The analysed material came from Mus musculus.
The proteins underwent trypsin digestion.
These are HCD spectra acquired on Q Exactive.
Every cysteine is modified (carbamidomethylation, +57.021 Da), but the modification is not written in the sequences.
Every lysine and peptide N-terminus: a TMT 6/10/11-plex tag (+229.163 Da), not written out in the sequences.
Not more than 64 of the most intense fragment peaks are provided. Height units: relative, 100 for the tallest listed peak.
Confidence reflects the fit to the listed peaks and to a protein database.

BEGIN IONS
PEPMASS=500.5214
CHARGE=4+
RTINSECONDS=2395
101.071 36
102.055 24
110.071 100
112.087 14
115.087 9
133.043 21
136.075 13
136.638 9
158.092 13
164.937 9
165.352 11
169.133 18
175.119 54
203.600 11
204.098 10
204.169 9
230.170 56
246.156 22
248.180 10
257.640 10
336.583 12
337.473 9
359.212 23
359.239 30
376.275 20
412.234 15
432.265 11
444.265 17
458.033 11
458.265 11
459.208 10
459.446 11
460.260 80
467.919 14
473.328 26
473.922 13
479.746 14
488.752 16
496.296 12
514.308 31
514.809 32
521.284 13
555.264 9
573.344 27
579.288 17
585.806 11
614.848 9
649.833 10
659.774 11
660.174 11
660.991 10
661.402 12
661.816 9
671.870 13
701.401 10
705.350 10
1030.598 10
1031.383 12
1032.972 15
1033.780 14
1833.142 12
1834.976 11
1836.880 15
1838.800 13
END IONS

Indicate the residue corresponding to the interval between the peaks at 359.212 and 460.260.
With a residue mass of 101.048, threonine (T) matches the gap of 101.048.

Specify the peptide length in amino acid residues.
Residue count: 12.

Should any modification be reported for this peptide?
Nope.

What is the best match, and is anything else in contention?
ETIQQEKEHNER (almost certain, 99%)

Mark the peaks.
ion	m/z
immonium Q	101.07
immonium E	102.06
immonium H	110.07
immonium R-NH3	112.09
y1-NH3+	158.09
y1+	175.12
tag ion	230.17
b1+	359.21
a2+	432.27
b2+	460.26
y6++	521.28
y4+	555.26
b3+	573.34
y7++	585.81
y8++	649.83
b4+	701.40
y9-NH3++	705.35

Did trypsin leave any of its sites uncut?
No cut occurred after K7, so the count is 1.